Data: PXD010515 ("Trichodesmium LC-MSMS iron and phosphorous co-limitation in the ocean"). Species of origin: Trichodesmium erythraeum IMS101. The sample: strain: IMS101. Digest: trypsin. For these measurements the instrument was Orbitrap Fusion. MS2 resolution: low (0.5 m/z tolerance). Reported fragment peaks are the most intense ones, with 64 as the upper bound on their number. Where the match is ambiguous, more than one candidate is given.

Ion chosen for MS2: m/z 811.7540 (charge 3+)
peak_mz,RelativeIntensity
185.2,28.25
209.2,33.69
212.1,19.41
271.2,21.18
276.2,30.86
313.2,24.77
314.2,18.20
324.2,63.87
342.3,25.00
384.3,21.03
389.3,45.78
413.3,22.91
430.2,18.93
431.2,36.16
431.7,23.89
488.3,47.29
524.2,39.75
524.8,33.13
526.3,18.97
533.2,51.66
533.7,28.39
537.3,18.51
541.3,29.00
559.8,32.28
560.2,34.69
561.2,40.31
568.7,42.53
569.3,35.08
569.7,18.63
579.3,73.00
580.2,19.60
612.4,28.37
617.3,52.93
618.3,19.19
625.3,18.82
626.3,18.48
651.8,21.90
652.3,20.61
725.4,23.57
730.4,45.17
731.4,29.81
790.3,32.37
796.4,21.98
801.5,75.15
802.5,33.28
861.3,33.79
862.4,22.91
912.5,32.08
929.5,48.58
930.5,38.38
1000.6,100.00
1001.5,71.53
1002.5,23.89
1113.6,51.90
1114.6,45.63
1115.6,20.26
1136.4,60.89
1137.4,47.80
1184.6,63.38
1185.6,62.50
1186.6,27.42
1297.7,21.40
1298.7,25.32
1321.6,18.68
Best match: AHDPGTPNAM[+15.9949]GAIAIAQAIEVLEK (0.99)
PTMs: oxidation on M10
Chemical formula: C105H173N29O35S
Monoisotopic mass: 2432.2370 Da
Mass error: +1.3 ppm
Share of listed intensity explained: 60%
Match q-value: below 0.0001
Source protein: Aminotransferase, class V (Tery_0201, Q119Y4)
Protein positions: 286-309
Measured neutral mass: 2432.240 Da
Peak annotations: 209.2 -> b2 | 276.2 -> y2 | 324.2 -> b3 | 389.3 -> y3 | 431.2 -> b9²⁺ | 488.3 -> y4 | 533.2 -> b11²⁺ | 561.2 -> b6-H2O | 568.7 -> b12²⁺ | 579.3 -> b6 | 580.2 -> b6 M+1 | 617.3 -> y5 | 618.3 -> y5 M+1 | 625.3 -> b13²⁺ | 651.8 -> b14-H2O²⁺ | 730.4 -> y6 | 790.3 -> b8 | 801.5 -> y7 | 802.5 -> y7 M+1 | 861.3 -> b9 | 862.4 -> b9 M+1 | 929.5 -> y8 | 1000.6 -> y9 | 1001.5 -> y9 M+1 | 1113.6 -> y10 | 1114.6 -> y10 M+1 | 1136.4 -> b12 | 1137.4 -> b12 M+1 | 1184.6 -> y11 | 1297.7 -> y12